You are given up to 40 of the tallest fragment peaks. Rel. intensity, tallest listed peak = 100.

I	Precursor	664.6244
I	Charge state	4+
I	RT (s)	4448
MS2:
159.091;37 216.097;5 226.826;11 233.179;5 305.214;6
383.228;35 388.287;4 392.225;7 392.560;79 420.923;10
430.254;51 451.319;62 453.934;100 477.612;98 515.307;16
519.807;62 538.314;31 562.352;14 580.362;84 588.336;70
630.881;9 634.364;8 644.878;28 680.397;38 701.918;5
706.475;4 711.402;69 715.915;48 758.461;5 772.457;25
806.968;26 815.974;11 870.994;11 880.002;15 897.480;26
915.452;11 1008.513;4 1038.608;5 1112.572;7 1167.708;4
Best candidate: [TMTpro]-GEK[TMTpro]DHLAALSQWMEK[TMTpro] (99%)
Modifications: a TMTpro tag on the N-terminus, a TMTpro tag on K3 and a TMTpro tag on K15 | Formula: C100[13C]21H194N24[15N]6O33S | Precursor mass error: +0.5 ppm | Intensity explained: 87% | Protein match: Asparaginase (Bd2485, Q6MKB9) | Precursor neutral mass: 2654.468 Da | Order taken from the database: G1-D4
Labelled peaks:
- 159.091: imm(W)
- 216.097: int. SQ
- 305.214: whole tag
- 392.560: b5 3+
- 430.254: b6 3+
- 451.319: y1
- 453.934: b7 3+
- 477.612: b8 3+
- 515.307: b9 3+
- 519.807: b4 2+
- 562.352: y2-H2O
- 580.362: y2
- 588.336: b5 2+
- 644.878: b6 2+
- 680.397: b7 2+
- 711.402: y3
- 715.915: b8 2+
- 772.457: b9 2+
- 806.968: b10-H2O 2+
- 815.974: b10 2+
- 870.994: b11-H2O 2+
- 880.002: b11 2+
- 897.480: y4
- 1008.513: y5-NH3
- 1038.608: b4
- 1112.572: y6

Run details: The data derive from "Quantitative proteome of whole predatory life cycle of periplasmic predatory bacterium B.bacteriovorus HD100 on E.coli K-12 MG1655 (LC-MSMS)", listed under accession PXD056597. Sample: Bdellovibrio bacteriovorus HD100. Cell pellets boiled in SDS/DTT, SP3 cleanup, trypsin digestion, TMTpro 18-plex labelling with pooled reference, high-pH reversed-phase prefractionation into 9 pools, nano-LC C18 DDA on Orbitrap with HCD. Conditions of this sample: strain: HD100 and K-12 MG1655; material: cell pellet; genotype: wild type; medium: Ca/HEPES buffer. Proteins were digested with trypsin. The mass spectrometer used for acquisition was Orbitrap Fusion Lumos.